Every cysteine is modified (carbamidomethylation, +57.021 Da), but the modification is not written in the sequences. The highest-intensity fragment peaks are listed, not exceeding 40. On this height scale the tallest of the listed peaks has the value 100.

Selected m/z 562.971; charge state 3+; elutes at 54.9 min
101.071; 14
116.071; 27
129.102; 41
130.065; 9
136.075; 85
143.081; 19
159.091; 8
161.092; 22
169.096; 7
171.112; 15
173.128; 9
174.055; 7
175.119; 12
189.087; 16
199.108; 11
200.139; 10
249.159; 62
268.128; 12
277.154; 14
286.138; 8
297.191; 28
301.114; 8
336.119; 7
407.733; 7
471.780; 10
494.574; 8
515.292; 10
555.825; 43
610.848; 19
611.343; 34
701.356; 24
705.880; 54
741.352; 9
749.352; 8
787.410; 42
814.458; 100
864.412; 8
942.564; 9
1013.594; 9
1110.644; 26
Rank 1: IYGDQPAKPGCIIVR
ID confidence: 0.99
Other candidates: none
Mods: only the fixed ones
Formula: C75H123N21O21S
Calculated monoisotopic mass: 1685.8923 Da
Matched intensity: 66%
Bonds covered: 7 of 14
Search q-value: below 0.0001
Order not shown by the fragments: G3-Q5, P9-V14
Annotated peaks: 101.07 (immonium Q), 136.08 (immonium Y), 169.10 (internal PA), 175.12 (y1), 200.14 (internal AK), 249.16 (a2), 277.15 (b2), 297.19 (internal PAK), 301.11 (internal GDQ), 336.12 (internal YGD), 407.73 (y7++), 471.78 (y8++), 555.83 (y10++), 611.34 (y11-NH3++), 705.88 (y13++), 787.41 (y14++), 814.46 (y7), 1013.59 (y9), 1110.64 (y10)

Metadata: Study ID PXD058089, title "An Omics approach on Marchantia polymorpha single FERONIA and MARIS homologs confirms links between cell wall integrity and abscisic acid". The sample material stems from Marchantia polymorpha. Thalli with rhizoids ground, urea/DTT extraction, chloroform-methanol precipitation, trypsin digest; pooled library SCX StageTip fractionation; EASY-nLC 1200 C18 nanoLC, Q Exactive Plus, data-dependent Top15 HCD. Sample conditions: run type: fraction series; material: thallus with rhizoids; pooled conditions: Tak-1, Tak-2, Mpfer-1, Mpmri-1; extract: strong cation exchange fractionation; fraction: SCX fraction 8. Peptides were produced with trypsin as the protease. Setup: Q Exactive Plus, HCD.